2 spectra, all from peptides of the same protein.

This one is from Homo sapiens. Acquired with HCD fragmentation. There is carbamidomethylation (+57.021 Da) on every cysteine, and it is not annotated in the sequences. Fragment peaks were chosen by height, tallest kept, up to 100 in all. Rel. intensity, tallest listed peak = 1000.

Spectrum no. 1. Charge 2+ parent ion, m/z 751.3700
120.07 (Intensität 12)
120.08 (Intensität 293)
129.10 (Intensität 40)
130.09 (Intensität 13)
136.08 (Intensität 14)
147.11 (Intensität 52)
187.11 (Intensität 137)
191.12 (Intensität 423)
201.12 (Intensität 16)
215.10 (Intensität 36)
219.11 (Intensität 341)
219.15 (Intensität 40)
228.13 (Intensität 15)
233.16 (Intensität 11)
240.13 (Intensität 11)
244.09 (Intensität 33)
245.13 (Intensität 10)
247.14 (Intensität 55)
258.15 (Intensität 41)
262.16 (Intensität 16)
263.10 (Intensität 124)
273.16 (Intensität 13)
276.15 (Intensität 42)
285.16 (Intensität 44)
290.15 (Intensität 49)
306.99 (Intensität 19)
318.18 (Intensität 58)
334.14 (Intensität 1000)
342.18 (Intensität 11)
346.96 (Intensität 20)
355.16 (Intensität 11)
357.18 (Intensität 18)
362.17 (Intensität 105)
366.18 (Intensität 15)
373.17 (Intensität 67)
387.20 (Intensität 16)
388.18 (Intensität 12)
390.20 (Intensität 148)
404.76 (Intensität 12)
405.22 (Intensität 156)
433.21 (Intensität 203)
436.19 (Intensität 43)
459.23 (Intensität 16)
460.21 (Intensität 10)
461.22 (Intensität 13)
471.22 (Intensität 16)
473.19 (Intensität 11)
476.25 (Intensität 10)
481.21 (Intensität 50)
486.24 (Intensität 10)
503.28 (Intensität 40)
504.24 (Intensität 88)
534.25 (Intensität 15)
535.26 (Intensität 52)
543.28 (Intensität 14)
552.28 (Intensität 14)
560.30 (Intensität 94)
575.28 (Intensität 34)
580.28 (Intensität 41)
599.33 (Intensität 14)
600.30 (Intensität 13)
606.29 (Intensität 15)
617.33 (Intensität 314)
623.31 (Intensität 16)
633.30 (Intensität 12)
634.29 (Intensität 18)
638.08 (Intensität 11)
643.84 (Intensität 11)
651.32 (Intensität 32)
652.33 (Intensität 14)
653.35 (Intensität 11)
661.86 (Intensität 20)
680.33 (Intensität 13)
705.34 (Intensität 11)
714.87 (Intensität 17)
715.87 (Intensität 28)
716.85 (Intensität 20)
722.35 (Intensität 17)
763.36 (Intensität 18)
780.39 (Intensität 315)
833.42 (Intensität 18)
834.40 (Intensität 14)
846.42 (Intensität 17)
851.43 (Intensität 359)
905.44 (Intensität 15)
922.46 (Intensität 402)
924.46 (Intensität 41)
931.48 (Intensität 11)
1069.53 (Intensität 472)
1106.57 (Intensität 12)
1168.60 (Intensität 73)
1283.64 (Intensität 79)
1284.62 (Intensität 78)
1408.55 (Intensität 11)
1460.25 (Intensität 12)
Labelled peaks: 120.08 imm(F) | 129.10 y1-H2O | 130.09 y1-NH3 | 136.08 imm(Y) | 147.11 y1 | 187.11 int(DV-CO) | 191.12 a2 | 215.10 int(DV) | 219.11 b2 | 219.15 int(VF-CO) | 228.13 int(LN) | 244.09 int(NE) | 247.14 int(VF) | 258.15 y2-H2O | 263.10 int(FD) | 276.15 y2 | 285.16 int(GLN) | 290.15 int(FAA) | 318.18 int(VFA) | 334.14 b3 | 342.18 int(GGLN) | 357.18 int(LNE) | 362.17 int(FDV) | 373.17 y3-NH3 | 390.20 y3 | 405.22 a4 | 433.21 b4 | 503.28 y4 | 543.28 y5-NH3 | 560.30 y5 | 580.28 b5 | 600.30 y6-NH3 | 617.33 y6 | 633.30 b6-H2O | 651.32 b6 | 722.35 b7 | 763.36 y7-NH3 | 780.39 y7 | 833.42 y8-H2O | 834.40 y8-NH3 | 851.43 y8 | 905.44 y9-NH3 | 922.46 y9 | 1069.53 y10 | 1168.60 y11 | 1283.64 y12
Plausible peptides: {"AFDVFAAYGGLNEK": 0.99}

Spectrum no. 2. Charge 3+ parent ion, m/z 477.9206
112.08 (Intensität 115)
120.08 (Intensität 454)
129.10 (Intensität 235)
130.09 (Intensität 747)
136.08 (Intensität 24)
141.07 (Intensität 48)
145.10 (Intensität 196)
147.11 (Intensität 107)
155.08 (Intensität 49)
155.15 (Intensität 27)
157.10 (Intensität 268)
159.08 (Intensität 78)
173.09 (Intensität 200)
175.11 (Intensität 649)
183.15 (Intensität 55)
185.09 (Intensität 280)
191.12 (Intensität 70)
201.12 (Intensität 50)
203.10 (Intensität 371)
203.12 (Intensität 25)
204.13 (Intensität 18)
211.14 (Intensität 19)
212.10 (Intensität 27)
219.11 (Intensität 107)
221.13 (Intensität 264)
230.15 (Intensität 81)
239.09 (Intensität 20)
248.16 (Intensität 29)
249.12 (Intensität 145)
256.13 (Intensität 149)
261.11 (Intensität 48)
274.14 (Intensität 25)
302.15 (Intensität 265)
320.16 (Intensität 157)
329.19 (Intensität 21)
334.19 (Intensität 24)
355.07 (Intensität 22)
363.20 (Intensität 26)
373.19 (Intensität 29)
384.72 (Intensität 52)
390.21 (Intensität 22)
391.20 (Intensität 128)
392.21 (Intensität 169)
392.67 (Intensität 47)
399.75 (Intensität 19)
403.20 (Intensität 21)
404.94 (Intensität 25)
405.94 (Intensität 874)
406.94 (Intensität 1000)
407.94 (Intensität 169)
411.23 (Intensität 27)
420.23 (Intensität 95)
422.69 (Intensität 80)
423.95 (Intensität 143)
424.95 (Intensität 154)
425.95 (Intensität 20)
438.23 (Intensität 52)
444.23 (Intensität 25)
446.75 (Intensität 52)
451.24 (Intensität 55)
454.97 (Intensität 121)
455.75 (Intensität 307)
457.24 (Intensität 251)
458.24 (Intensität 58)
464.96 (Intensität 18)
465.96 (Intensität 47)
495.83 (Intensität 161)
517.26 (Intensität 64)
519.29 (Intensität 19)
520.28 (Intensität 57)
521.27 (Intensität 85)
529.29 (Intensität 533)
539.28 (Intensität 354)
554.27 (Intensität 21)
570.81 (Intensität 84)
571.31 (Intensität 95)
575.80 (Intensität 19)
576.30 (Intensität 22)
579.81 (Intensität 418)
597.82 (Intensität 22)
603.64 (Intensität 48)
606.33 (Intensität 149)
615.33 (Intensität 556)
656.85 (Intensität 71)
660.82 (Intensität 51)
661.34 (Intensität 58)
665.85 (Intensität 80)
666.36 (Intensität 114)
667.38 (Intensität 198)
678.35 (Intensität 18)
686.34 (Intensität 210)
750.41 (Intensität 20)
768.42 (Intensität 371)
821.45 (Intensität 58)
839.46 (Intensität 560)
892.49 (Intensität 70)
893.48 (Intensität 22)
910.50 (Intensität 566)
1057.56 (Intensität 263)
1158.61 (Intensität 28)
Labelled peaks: 120.08 imm(F) | 129.10 y1-H2O | 130.09 y1-NH3 | 145.10 int(TA-CO) | 147.11 y1 | 155.08 int(TA-H2O) | 173.09 int(TA) | 175.11 a2 | 185.09 b2-H2O | 191.12 int(FA-CO) | 203.10 b2 | 219.11 int(FA) | 221.13 int(TF-CO) | 230.15 y2-H2O | 248.16 y2 | 249.12 int(TF) | 256.13 b3-H2O | 274.14 b3 | 302.15 int(ATF-H2O) | 320.16 int(ATF) | 334.19 y6^2 | 384.72 y7^2 | 391.20 int(ATFA) | 392.21 y4 | 411.23 y8-H2O^2 | 420.23 y8^2 | 438.23 b9-H2O^2 | 446.75 y9-H2O^2 | 455.75 y9^2 | 520.28 y10-H2O^2 | 521.27 y5-H2O | 529.29 y10^2 | 539.28 y5 | 570.81 y11-H2O^2 | 571.31 y11-H2O^2 13C | 579.81 y11^2 | 606.33 y12-H2O^2 | 615.33 y12^2 | 656.85 y13-H2O^2 | 665.85 y13^2 | 666.36 y13^2 13C | 667.38 y6 | 750.41 y7-H2O | 768.42 y7 | 821.45 y8-H2O | 839.46 y8 | 892.49 y9-H2O | 893.48 b9 | 910.50 y9 | 1057.56 y10 | 1158.61 y11
Plausible peptides: {"TTATFAATKFGSTK": 0.99}

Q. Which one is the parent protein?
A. Protein Tob1 (TOB1, P50616).

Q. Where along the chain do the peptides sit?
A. TTATFAATKFGSTK (178-191), AFDVFAAYGGLNEK (306-319).

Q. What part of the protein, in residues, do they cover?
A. In residues: 28 of 345, or 8%.